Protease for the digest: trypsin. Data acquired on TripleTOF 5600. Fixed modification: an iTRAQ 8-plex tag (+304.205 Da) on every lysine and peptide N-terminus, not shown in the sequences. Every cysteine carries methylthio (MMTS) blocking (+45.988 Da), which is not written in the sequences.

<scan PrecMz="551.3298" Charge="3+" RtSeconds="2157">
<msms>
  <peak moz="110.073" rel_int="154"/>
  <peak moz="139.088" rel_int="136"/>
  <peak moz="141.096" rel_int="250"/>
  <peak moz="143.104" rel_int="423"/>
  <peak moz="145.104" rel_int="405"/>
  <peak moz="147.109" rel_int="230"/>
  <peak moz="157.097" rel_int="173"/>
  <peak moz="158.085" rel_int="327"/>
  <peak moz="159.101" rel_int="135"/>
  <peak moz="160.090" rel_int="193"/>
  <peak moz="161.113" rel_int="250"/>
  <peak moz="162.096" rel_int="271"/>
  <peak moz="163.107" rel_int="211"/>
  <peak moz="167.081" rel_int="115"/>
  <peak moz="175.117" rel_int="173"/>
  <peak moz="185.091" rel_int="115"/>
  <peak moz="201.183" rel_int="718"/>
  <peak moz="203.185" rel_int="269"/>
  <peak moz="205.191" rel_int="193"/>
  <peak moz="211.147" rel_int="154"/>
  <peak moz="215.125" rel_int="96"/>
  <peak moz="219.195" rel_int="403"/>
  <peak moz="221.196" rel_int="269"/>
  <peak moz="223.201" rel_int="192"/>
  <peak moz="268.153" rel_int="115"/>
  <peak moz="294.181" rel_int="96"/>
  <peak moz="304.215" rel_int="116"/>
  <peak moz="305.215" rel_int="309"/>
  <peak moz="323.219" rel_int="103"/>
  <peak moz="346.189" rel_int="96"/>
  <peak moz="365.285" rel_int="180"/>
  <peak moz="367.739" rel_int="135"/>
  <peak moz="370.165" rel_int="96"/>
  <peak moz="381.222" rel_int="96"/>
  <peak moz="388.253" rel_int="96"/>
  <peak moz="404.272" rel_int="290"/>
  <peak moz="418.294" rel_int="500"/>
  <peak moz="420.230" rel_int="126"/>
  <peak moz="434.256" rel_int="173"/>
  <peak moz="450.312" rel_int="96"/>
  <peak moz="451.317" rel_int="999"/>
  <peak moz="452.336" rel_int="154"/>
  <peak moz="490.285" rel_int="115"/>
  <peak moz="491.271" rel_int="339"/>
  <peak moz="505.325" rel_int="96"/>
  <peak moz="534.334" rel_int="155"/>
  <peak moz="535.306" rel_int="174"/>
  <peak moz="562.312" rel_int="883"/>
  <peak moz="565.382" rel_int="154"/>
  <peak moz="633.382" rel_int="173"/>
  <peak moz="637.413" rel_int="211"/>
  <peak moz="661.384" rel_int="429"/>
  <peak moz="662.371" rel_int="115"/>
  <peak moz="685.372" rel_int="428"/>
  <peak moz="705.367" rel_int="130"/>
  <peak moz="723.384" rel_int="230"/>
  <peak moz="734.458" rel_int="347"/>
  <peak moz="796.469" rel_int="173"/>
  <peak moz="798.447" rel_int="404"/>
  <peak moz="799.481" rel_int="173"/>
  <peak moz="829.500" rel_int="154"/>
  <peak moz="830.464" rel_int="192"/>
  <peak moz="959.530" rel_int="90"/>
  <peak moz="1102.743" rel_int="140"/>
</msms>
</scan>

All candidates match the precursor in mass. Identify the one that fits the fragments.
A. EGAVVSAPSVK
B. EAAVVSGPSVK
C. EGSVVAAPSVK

Choice A, EGAVVSAPSVK. Matches among the b and y ions: 8 for A, 5 for B and 6 for C.

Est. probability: 0.99
Annotated peaks: y1 at 451.317; y3 at 637.413; y4 at 734.458; y4^2+ at 367.739; b1 at 434.256; b2 at 491.271; b3 at 562.312; b4 at 661.384; a4 at 633.382